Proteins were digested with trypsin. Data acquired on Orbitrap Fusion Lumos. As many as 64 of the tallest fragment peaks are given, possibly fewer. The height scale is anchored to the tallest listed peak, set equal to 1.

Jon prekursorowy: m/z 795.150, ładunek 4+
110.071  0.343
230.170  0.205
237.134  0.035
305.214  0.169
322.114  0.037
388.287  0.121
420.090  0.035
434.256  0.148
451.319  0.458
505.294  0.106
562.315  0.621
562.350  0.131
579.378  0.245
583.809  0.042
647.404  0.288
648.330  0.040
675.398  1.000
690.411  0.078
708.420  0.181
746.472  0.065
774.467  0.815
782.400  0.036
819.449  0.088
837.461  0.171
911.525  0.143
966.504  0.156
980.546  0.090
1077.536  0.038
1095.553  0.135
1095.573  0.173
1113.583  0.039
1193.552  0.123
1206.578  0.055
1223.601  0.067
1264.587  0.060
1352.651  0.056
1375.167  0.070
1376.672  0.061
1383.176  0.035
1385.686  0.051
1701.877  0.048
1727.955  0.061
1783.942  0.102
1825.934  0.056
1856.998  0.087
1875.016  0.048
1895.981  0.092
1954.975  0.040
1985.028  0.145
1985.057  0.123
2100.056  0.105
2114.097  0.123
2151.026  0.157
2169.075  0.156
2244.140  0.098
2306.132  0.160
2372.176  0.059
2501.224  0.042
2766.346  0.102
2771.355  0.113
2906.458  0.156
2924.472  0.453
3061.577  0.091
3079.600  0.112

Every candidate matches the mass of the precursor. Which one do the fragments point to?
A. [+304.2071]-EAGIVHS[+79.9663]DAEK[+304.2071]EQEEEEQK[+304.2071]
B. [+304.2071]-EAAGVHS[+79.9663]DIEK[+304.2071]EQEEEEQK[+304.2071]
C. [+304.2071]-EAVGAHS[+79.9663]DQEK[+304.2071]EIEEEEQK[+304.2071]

A, [+304.2071]-EAGIVHS[+79.9663]DAEK[+304.2071]EQEEEEQK[+304.2071]. The b and y ion matches total 20 for A, 13 for B and 9 for C.

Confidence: 99%
Explained peaks: imm(H) = 110.071, internal-VH = 237.134, intact tag = 305.214, internal-HS[+79.9663]D = 420.090, b1 = 434.256, y1 = 451.319, b2 = 505.294, b3 = 562.315, y2-NH3 = 562.350, y2 = 579.378, b9-H3PO4^2 = 583.809, a4 = 647.404, b10-H3PO4^2 = 648.330, b4 = 675.398, y3-H2O = 690.411, y3 = 708.420, a5 = 746.472, b5 = 774.467, y4-H2O = 819.449, y4 = 837.461, b6 = 911.525, y5 = 966.504, b7-H3PO4 = 980.546, y6-H2O = 1077.536, y6 = 1095.553, b8-H3PO4 = 1095.573, b8 = 1193.552, y7-NH3 = 1206.578, y7 = 1223.601, b9 = 1264.587, y8 = 1352.651, b11-H3PO4 = 1727.955, b11 = 1825.934, b12-H3PO4 = 1856.998, y10-H2O = 1895.981, b12 = 1954.975, y11 = 1985.028, b13-H3PO4 = 1985.057, y12 = 2100.056, b14-H3PO4 = 2114.097, y13-H3PO4 = 2169.075, y14-H3PO4 = 2306.132, b16-H3PO4 = 2372.176, b17-H3PO4 = 2501.224